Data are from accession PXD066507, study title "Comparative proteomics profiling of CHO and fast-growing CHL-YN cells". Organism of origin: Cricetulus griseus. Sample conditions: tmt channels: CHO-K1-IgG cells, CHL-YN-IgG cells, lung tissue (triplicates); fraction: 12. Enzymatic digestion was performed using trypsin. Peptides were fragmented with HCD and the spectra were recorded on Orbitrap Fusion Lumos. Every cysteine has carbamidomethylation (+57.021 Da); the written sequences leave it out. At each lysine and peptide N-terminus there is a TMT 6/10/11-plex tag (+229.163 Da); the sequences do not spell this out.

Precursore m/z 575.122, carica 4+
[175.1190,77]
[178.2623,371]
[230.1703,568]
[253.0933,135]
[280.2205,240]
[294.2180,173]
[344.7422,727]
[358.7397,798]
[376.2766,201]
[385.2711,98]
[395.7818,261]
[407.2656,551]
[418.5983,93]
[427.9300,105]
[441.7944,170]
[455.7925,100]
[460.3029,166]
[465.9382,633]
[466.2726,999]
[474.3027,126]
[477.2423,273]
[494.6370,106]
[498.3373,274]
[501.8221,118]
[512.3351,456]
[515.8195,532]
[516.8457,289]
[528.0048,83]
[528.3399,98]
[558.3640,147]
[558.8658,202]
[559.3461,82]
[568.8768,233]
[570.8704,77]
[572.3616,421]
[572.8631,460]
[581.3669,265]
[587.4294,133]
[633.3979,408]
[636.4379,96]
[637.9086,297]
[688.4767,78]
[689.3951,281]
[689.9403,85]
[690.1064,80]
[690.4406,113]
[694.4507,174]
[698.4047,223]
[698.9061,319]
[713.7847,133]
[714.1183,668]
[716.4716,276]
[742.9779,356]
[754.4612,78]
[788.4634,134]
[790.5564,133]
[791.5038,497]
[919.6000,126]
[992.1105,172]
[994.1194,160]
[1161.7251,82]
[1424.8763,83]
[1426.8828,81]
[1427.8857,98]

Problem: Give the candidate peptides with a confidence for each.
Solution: KEPPLLELEGKK
Est. probability: 99%

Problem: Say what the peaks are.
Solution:
* 358.74 = b2^2
* 230.17 = whole tag
* 407.27 = b3^2
* 791.50 = y10^2
* 572.86 = y6-H2O^2+i
* 512.34 = b5^2
* 572.36 = y6-H2O^2
* 633.40 = b7^2
* 742.98 = y9^2
* 637.91 = y7^2
* 516.85 = y5^2
* 716.47 = b2
* 581.37 = y6^2
* 395.78 = y3^2
* 568.88 = b6^2
* 376.28 = y1
* 694.45 = y8^2
* 294.22 = b1^2
* 460.30 = y4^2
* 587.43 = b1
* 790.56 = y3
* 919.60 = y4
* 690.44 = b8^2+i
* 455.79 = b4^2
* 528.34 = y10^3+i
* 689.94 = b8^2
* 528.00 = y10^3
* 1161.73 = y6
* 754.46 = b9^2
* 688.48 = a2
* 570.87 = precursor-NH3^4

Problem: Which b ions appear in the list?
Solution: b1, b2, b3, b4, b5, b6, b7, b8 and b9.

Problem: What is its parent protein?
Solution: Adenylyl cyclase-associated protein (Cap1, G3HN88), residues 316 to 327.

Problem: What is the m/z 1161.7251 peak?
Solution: Assignment for m/z 1161.7251: y6, i.e. the last 6 residues (ELEGKK), charge 1+.

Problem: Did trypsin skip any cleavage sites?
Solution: The number of missed sites is 2: after K1 and K11.